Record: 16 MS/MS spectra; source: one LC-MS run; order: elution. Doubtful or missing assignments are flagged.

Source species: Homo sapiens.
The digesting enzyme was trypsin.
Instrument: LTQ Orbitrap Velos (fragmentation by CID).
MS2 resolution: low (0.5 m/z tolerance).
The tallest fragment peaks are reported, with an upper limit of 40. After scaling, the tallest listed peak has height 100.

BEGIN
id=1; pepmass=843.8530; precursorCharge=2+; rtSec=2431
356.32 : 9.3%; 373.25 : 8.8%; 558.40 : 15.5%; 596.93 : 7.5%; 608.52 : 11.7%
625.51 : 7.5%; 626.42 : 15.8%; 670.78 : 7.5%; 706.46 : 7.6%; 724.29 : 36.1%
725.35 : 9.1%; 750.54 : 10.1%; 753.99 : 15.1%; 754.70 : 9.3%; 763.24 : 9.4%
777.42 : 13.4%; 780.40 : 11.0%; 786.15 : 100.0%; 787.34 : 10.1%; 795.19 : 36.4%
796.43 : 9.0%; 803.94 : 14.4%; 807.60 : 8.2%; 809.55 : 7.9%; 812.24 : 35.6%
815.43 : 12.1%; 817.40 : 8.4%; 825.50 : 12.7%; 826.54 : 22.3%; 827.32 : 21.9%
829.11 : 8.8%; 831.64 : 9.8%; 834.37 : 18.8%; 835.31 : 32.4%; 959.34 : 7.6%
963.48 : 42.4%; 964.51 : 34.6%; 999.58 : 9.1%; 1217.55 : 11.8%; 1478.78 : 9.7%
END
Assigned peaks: 373.25 y3, 724.29 y6, 999.58 y8, 1217.55 y10, 1478.78 y12, 963.48 b8, 626.42 y6-H3PO4, 834.37 y7-H2O, 817.40 b7-H2O, 356.32 b3 or y3-NH3, 795.19 precursor-H3PO4++, 725.35 y6 M+1
Possible sequences:
1. AHFNAM[+15.9949]FQPSS[+79.9663]PTR (fair, 75%)
2. AHFNAM[+15.9949]FQPS[+79.9663]SPTR (speculative, 10%)
Too few site-determining ions to place the modification firmly.
From protein: General transcription factor 3C polypeptide 2 (GTF3C2, Q8WUA4)
Location: 883-896

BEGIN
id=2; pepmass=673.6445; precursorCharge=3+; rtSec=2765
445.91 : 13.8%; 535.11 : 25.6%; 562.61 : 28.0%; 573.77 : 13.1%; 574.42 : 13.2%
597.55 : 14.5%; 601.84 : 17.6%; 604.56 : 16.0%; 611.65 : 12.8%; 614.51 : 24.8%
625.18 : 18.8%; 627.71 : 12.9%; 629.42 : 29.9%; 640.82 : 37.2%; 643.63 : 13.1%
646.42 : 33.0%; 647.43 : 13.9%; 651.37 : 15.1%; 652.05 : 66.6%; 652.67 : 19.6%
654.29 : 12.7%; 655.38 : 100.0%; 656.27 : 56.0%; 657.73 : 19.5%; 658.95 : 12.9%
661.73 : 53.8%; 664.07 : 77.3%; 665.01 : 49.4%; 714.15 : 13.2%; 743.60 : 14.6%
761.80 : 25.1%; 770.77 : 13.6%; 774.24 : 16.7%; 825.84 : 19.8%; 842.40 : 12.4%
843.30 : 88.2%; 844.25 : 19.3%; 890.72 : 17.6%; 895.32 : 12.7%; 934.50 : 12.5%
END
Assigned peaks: 614.51 y5, 743.60 y6, 890.72 y7, 625.18 y10++, 843.30 y14++, 562.61 y14+++, 611.65 y15+++
Possible sequences:
1. WM[+15.9949]HGLENDEFEIEKPK with an M+1 precursor (tentative, 50%)
2. WM[+15.9949]HGLEN[+0.9840]DEFEIEKPK (speculative, 10%)
The 1 Da shift has two readings: isotope or deamidation.

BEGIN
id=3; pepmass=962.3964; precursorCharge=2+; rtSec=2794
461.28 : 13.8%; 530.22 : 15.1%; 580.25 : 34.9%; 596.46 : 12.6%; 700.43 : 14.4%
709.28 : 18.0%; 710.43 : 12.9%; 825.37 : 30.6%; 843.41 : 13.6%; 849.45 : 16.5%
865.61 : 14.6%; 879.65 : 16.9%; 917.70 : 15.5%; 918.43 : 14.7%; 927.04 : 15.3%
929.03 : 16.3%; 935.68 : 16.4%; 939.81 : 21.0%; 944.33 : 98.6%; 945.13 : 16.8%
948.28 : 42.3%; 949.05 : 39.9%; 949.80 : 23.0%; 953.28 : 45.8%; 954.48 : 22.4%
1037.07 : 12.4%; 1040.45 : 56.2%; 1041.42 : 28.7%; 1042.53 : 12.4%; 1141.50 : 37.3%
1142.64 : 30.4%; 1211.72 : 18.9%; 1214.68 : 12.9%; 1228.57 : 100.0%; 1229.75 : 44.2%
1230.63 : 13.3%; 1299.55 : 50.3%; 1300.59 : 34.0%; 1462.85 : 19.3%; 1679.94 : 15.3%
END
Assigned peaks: 580.25 y5, 709.28 y6, 1040.45 y9, 1141.50 y10, 1228.57 y11, 1299.55 y12, 461.28 b4, 1041.42 y9 M+1, 1142.64 y10 M+1, 1229.75 y11 M+1, 1300.59 y12 M+1
Possible sequences:
1. FPTDYASTSEDEFGSNR with an M+1 precursor (good, 85%)
Theoretical neutral mass: 1921.7966 Da
Matched intensity: 41%
From protein: Centrosomal protein of 170 kDa (CEP170, Q5SW79)
Location: 1233-1249
Order taken from the database: F1-D4, S9-D11, F13-R17

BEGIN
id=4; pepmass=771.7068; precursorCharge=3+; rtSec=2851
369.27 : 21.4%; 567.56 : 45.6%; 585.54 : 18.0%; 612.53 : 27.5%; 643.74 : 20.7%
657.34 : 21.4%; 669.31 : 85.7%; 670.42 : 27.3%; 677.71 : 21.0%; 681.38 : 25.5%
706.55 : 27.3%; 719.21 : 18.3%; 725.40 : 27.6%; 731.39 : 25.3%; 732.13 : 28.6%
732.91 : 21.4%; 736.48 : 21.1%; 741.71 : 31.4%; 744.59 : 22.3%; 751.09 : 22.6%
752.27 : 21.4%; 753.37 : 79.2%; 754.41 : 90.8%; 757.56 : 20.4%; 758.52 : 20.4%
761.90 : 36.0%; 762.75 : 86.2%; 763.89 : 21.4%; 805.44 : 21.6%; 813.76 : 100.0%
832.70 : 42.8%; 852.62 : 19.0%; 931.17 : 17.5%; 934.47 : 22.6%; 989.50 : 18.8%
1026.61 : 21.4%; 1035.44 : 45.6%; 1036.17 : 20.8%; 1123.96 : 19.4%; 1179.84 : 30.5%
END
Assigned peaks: 612.53 y6, 669.31 y7, 832.70 y8, 567.56 y11++, 989.50 y19++, 741.71 b14++, 1035.44 b20++, 643.74 y13-H2O++, 931.17 y18-H2O++, 731.39 b7-NH3, 1026.61 b20-H2O++, 670.42 y7 M+1
Possible sequences:
1. YTAVQQGN[+0.9840]M[+15.9949]AVTVTYGGDPVPK (speculative, 25%)
2. YTAVQQGNM[+15.9949]AVTVTYGGDPVPK with an M+1 precursor (speculative, 20%)
3. YTAVQQ[+0.9840]GNM[+15.9949]AVTVTYGGDPVPK (speculative, 10%)
4. YTAVQ[+0.9840]QGNM[+15.9949]AVTVTYGGDPVPK (speculative, 10%)

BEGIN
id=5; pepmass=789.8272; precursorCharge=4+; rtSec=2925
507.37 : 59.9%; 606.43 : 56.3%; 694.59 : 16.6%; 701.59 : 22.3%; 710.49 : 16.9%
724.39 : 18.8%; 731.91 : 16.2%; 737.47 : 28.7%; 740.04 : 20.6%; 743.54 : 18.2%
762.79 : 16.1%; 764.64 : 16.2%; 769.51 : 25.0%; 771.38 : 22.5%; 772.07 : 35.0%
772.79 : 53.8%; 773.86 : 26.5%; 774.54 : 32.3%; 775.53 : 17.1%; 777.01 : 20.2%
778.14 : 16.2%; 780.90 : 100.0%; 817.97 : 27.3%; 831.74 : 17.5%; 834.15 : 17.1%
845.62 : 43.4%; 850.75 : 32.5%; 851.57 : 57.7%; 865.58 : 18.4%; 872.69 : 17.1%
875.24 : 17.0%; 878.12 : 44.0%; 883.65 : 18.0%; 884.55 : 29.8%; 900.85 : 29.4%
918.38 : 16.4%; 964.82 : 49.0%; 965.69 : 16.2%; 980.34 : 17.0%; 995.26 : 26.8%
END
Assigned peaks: 507.37 y4, 606.43 y5, 737.47 y6, 865.58 y7, 980.34 y8, 900.85 b17++, 964.82 b18++
Possible sequences:
1. GHN[+0.9840]DGEDSLTHTDVSSFQTM[+15.9949]DQMVSNMR (tentative, 50%)
2. GHNDGEDSLTHTDVSSFQTM[+15.9949]DQMVSNMR with an M+1 precursor (speculative, 20%)
3. GHNDGEDSLTHTDVSSFQ[+0.9840]TM[+15.9949]DQMVSNMR (speculative, 10%)

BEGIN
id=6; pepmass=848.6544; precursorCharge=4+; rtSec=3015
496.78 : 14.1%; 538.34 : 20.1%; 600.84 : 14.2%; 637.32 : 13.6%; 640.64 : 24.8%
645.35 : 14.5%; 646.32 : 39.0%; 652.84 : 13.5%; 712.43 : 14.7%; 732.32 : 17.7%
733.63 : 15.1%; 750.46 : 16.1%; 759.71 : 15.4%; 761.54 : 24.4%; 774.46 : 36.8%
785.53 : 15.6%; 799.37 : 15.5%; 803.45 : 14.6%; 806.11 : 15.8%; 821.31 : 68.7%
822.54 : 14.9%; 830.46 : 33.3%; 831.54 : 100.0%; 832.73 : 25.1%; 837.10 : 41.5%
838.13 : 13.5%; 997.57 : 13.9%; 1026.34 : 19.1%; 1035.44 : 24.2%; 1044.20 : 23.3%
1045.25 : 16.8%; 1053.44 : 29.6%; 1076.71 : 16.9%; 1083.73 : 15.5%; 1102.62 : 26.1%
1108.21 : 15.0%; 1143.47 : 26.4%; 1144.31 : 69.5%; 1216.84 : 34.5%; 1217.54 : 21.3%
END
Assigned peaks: 831.54 y8, 646.32 y17+++, 1026.34 y18++, 733.63 y19+++, 1102.62 b18++, 1216.84 b20++, 832.73 y8 M+1
Possible sequences:
1. FSDTTQDREIFDHHTEEDIDKSANSVLIK with an M+1 precursor (good, 85%)
2. FSDTTQDREIFDHHTEEDIDKSAN[+0.9840]SVLIK (speculative, 5%)
The 1 Da shift has two readings: isotope or deamidation.
Theoretical neutral mass: 3389.6012 Da
Matched intensity: 26%
From protein: Outer kinetochore KNL1 complex subunit KNL1 (KNL1, Q8NG31)
Location: 1810-1838
Order taken from the database: F1-I10, H13-D18, I19-D20, S22-K29

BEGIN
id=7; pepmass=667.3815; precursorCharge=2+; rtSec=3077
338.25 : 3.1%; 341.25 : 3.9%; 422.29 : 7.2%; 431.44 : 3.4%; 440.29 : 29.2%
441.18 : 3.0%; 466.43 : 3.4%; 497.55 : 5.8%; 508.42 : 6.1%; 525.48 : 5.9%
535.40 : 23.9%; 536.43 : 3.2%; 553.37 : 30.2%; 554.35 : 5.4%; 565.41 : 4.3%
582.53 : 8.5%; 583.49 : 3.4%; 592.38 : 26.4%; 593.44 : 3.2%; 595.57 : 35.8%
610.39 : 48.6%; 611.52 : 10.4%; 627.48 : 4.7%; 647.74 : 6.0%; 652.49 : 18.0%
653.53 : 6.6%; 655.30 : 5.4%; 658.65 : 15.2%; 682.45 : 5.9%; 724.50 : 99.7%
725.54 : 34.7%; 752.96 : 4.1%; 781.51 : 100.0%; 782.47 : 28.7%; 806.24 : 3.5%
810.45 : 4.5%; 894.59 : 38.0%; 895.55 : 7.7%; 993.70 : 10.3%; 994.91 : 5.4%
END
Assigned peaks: 431.44 y4, 627.48 y6, 724.50 y7, 781.51 y8, 894.59 y9, 993.70 y10, 497.55 y10++, 595.57 y12++, 341.25 b4, 440.29 b5, 553.37 b6, 610.39 b7, 422.29 b5-H2O, 535.40 b6-H2O, 592.38 b7-H2O, 525.48 a6, 658.65 precursor-H2O++, 441.18 b5 M+1, 536.43 b6-H2O M+1, 554.35 b6 M+1, 611.52 b7 M+1, 725.54 y7 M+1, 782.47 y8 M+1, 895.55 y9 M+1
Possible sequences:
1. GSPVVLGPPVGQAR (firm, 99%)
Theoretical neutral mass: 1332.7514 Da
Matched intensity: 86%
From protein: Zinc finger protein 574 (ZNF574, Q6ZN55)
Location: 163-176
Order taken from the database: G1-S2, P3-V4, P9-V10, G11-R14

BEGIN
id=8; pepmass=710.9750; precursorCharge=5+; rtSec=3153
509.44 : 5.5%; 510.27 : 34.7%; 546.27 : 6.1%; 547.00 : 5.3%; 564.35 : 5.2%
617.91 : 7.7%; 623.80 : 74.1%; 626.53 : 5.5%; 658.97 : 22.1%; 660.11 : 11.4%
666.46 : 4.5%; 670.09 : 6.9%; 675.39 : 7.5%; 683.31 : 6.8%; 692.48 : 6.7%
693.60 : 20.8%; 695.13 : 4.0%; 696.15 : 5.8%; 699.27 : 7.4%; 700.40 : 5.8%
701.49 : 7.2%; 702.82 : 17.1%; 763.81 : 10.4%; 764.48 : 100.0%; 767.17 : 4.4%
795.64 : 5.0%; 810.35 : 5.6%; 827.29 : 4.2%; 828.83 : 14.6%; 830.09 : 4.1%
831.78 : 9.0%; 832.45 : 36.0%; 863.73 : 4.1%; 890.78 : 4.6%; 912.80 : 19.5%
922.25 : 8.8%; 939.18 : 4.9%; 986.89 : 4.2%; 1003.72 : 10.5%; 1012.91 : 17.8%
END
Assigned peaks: 623.80 y11++, 658.97 y12++, 764.48 y14++, 828.83 y15++, 1012.91 b20++, 1003.72 b20-H2O++, 912.80 b18++ or y17-H2O++
Possible sequences:
1. ILSSM[+15.9949]GNDDKSSIAGSEDAEPLAPPIKPIKPVTR with an M+1 precursor (tentative, 55%)
2. ILSSM[+15.9949]GN[+0.9840]DDKSSIAGSEDAEPLAPPIKPIKPVTR (speculative, 30%)
The 1 Da shift has two readings: isotope or deamidation.
From protein: Histone-lysine N-methyltransferase 2A (KMT2A, Q03164)
Location: 1104-1137

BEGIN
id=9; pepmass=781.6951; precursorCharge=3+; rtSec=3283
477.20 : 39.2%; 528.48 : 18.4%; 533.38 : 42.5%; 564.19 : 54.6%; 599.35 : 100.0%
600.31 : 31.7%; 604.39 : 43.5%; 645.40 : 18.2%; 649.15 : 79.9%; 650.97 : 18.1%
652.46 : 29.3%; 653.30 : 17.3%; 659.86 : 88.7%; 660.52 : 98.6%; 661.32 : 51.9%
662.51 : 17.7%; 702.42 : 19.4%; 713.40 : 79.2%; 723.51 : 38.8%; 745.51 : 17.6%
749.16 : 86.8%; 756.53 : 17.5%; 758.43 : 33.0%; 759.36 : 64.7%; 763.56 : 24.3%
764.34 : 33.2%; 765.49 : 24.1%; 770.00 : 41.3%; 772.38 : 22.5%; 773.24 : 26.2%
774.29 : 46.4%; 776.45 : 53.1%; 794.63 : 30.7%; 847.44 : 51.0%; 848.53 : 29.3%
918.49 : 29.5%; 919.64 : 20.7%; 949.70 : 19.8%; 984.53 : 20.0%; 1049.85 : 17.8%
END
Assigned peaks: 533.38 y4, 604.39 y5, 776.45 y7, 847.44 y8, 918.49 y9, 477.20 b4, 774.29 b7, 984.53 b9, 528.48 b10++, 564.19 b11++, 599.35 b12++, 649.15 b13++, 713.40 b14++, 749.16 b15++, 848.53 y8 M+1, 919.64 y9 M+1
Possible sequences:
1. M[+15.9949]EAEPAEPLAAAVEAAN[+0.9840]GAEQTR (good, 85%)
Theoretical neutral mass: 2342.0696 Da
Matched intensity: 50%
From protein: Smoothelin (SMTN, P53814)
Location: 545-567
Order taken from the database: M1-E4, P5-E7, P8-L9, N17-G18, E20-R23

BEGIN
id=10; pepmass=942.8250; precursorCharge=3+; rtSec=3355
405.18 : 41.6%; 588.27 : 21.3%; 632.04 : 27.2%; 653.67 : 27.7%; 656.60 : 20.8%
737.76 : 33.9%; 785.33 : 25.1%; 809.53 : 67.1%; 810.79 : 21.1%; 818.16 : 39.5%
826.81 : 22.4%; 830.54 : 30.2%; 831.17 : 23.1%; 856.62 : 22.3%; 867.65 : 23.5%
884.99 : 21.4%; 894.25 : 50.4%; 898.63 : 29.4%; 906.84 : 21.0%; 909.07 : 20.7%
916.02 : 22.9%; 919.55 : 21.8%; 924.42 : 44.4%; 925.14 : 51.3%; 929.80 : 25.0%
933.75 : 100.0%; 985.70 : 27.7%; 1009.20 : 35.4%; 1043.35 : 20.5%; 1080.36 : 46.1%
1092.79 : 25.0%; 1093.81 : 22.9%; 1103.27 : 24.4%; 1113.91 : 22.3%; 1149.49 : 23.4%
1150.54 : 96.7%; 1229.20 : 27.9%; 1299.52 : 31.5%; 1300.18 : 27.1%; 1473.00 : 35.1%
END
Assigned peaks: 809.53 y8, 1092.79 y11, 1149.49 y12, 632.04 y13++, 1473.00 y15, 856.62 b8, 867.65 b17++, 916.02 b18++, 1009.20 b20++, 985.70 b9 or y20++
Possible sequences:
1. SIKVEAVEEPEAAPILGPGEPGPQAPSR with an M+1 precursor (good, 90%)
Theoretical neutral mass: 2824.4607 Da
Matched intensity: 23%
From protein: Zinc finger protein ZFPM1 (ZFPM1, Q8IX07)
Location: 461-488
Order taken from the database: S1-E8, E9-A13, P14-I15, G19-E20, P21-R28

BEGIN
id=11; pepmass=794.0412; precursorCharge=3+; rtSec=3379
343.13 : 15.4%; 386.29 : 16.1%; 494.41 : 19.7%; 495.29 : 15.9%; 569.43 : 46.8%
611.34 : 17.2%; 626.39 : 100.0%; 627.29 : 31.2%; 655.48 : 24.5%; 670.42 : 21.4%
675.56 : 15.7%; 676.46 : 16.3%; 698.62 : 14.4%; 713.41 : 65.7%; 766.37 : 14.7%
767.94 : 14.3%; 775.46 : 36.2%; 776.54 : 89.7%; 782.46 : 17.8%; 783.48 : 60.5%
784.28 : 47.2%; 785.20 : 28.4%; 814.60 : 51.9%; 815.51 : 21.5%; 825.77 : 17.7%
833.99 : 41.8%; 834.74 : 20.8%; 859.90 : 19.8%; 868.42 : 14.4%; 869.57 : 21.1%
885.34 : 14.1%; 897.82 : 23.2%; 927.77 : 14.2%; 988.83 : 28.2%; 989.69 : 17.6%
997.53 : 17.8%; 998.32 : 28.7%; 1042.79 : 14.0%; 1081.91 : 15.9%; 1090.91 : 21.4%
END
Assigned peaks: 343.13 y3, 569.43 y5, 626.39 y6, 713.41 y7, 814.60 y8, 927.77 y9, 885.34 y17++, 997.53 y19++, 1090.91 y20++, 386.29 b3, 611.34 b5, 783.48 b14++, 833.99 b15++, 627.29 y6 M+1, 815.51 y8 M+1
Possible sequences:
1. AQWPQSEDEGPLNLTSGPEPAR with an M+1 precursor (good, 90%)
2. AQWPQSEDEGPLN[+0.9840]LTSGPEPAR (speculative, 5%)
The 1 Da shift has two readings: isotope or deamidation.
Theoretical neutral mass: 2378.1139 Da
Matched intensity: 47%
From protein: Protein Wiz (WIZ, O95785)
Location: 1020-1041
Order taken from the database: A1-Q2, P4-Q5, S6-N13, P18-E19, P20-R22

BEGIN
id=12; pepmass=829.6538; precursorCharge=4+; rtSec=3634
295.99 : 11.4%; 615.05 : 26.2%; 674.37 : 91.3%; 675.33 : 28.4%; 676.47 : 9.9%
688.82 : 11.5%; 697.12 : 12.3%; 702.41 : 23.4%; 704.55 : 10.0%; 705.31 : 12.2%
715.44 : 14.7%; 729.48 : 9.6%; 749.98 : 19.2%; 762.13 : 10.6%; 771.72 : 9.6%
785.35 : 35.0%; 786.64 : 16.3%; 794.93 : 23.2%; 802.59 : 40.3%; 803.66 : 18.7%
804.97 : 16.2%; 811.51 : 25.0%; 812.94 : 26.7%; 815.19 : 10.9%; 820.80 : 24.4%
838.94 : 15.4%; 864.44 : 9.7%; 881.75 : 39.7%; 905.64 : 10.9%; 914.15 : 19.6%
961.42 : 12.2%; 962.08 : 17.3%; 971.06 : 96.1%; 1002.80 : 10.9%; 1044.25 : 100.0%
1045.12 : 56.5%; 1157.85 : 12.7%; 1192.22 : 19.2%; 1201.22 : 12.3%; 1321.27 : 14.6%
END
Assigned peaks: 674.37 y6, 802.59 y7, 615.05 y11++, 715.44 b6, 749.98 b13++, 971.06 b17++, 1044.25 b18++, 729.48 b19+++, 1157.85 b20++, 1201.22 b21++, 838.94 b22+++, 881.75 b23+++, 905.64 b16-H2O++, 962.08 b17-H2O++, 1192.22 b21-H2O++, 786.64 y14-H2O++ or y21-H2O+++, 1002.80 y9 or y18++, 675.33 y6 M+1, 803.66 y7 M+1
Possible sequences:
1. AEFTQ[+0.9840]HPEKENEGDITIFPESLQPSETLK (tentative, 50%)
2. AEFTQHPEKEN[+0.9840]EGDITIFPESLQPSETLK (speculative, 20%)
3. AEFTQHPEKENEGDITIFPESLQPSETLK with an M+1 precursor (speculative, 10%)

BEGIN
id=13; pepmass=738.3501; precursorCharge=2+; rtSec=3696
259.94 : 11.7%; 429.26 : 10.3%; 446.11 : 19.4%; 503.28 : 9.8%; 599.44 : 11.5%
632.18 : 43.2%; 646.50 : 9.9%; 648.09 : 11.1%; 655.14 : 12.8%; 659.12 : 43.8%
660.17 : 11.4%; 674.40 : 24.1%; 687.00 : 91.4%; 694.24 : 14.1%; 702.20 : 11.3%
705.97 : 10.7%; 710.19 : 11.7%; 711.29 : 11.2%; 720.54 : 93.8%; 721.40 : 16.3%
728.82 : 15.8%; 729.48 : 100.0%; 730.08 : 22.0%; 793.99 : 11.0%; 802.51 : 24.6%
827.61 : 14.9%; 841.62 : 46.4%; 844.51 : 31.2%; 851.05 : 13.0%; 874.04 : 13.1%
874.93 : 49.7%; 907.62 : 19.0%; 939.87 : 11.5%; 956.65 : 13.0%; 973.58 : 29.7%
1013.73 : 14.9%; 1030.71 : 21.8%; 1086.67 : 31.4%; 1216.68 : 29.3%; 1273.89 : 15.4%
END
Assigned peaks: 446.11 y5, 632.18 y7, 802.51 y9, 973.58 y11, 1086.67 y12, 503.28 b4, 674.40 b6, 844.51 b8, 1030.71 b10, 1216.68 b12, 1273.89 b13, 827.61 b8-NH3, 1013.73 b10-NH3, 646.50 a6, 729.48 precursor-H2O++
Possible sequences:
1. FLELGNGLGEGEGPS (firm, 99%)
Theoretical neutral mass: 1474.6940 Da
Matched intensity: 42%
From protein: Zinc finger protein 316 (ZNF316, A6NFI3)
Location: 578-592
Order taken from the database: F1-E3, G5-N6, G7-L8, G9-E10, G11-E12, P14-S15

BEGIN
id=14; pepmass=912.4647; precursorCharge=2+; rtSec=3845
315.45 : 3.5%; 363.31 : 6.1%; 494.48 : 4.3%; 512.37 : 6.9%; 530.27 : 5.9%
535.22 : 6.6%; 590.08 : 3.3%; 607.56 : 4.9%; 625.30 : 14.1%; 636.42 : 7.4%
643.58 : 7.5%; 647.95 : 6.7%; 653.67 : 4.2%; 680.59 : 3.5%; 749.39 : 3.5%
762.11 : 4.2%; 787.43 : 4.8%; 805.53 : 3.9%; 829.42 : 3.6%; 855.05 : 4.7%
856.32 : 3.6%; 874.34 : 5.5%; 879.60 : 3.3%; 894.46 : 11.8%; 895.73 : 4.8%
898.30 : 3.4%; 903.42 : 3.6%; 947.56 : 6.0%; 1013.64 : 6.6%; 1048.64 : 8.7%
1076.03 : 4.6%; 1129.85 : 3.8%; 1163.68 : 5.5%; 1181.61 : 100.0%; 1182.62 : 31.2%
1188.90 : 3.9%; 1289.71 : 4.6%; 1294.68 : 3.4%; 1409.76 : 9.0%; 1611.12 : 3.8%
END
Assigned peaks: 363.31 y3, 535.22 y5, 636.42 y6, 749.39 y7, 1013.64 y9, 1181.61 y11, 1294.68 y12, 647.95 y12++, 1409.76 y13, 762.11 y14++, 805.53 y15++, 530.27 b5, 643.58 b6, 1188.90 b11, 1289.71 b12, 1163.68 y11-H2O, 512.37 b5-H2O, 625.30 b6-H2O, 894.46 y8-H2O or b9-H2O, 1182.62 y11 M+1
Possible sequences:
1. LTSLDIPATYLTGDKTD (firm, 99%)
Theoretical neutral mass: 1822.9200 Da
Matched intensity: 74%
From protein: RecQ-like DNA helicase BLM (BLM, P54132)
Location: 727-743
Order taken from the database: L1-T2, P7-A8, T9-Y10, G13-D14, K15-D17

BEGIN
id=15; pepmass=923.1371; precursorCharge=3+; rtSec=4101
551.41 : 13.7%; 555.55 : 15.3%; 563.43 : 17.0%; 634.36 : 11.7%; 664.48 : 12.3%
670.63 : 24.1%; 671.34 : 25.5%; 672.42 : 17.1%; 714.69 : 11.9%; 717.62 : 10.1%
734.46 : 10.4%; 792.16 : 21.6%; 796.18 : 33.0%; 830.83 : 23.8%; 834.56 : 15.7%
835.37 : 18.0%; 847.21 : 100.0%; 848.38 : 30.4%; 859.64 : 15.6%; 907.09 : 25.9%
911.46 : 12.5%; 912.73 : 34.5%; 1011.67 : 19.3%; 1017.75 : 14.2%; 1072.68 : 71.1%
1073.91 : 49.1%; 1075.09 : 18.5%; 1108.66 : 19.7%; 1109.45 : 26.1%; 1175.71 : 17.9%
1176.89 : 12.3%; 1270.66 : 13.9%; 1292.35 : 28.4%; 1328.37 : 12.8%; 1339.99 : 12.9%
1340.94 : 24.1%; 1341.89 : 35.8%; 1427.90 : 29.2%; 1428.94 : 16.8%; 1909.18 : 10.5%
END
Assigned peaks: 634.36 y5, 1072.68 y10, 1339.99 y13, 670.63 y13++, 912.73 y18++, 1292.35 y25++, 1340.94 y26++, 717.62 b7, 1341.89 b13, 671.34 b13++, 792.16 b16++
Possible sequences:
1. SPGSIFQPQ[+0.9840]LADVSPGLPAAQAQPSFR (tentative, 60%)
2. SPGSIFQ[+0.9840]PQLADVSPGLPAAQAQPSFR (speculative, 10%)
3. SPGSIFQPQLADVSPGLPAAQ[+0.9840]AQPSFR (speculative, 5%)
4. SPGSIFQPQLADVSPGLPAAQAQPSFR with an M+1 precursor (speculative, 5%)

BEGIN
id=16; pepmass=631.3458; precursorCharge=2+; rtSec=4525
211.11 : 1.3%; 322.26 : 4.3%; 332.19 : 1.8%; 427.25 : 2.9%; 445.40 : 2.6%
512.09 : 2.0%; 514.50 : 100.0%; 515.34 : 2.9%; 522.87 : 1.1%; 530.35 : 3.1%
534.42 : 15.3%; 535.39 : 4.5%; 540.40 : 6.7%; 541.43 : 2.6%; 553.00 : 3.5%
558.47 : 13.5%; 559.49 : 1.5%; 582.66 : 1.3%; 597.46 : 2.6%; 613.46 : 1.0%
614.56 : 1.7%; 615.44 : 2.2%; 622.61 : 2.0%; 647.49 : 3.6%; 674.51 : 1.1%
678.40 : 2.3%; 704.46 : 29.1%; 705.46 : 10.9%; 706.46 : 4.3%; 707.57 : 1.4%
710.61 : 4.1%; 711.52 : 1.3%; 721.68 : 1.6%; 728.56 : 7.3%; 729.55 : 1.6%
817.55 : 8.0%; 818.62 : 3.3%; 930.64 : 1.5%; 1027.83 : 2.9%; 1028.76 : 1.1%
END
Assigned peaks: 322.26 y2, 534.42 y4, 647.49 y5, 704.46 y6, 817.55 y7, 1027.83 y9, 514.50 y9++, 445.40 b4, 558.47 b5, 615.44 b6, 728.56 b7, 427.25 b4-H2O, 540.40 b5-H2O, 597.46 b6-H2O, 710.61 b7-H2O, 530.35 a5, 622.61 precursor-H2O++, 535.39 y4 M+1, 559.49 b5 M+1, 705.46 y6 M+1, 711.52 b7-H2O M+1, 729.55 b7 M+1, 818.62 y7 M+1, 1028.76 y9 M+1
Possible sequences:
1. SFPILGLPDFR (firm, 99%)
Theoretical neutral mass: 1260.6867 Da
Matched intensity: 88%
From protein: Zinc finger protein 316 (ZNF316, A6NFI3)
Location: 612-622
Order taken from the database: S1-F2, P3-I4, P8-D9, F10-R11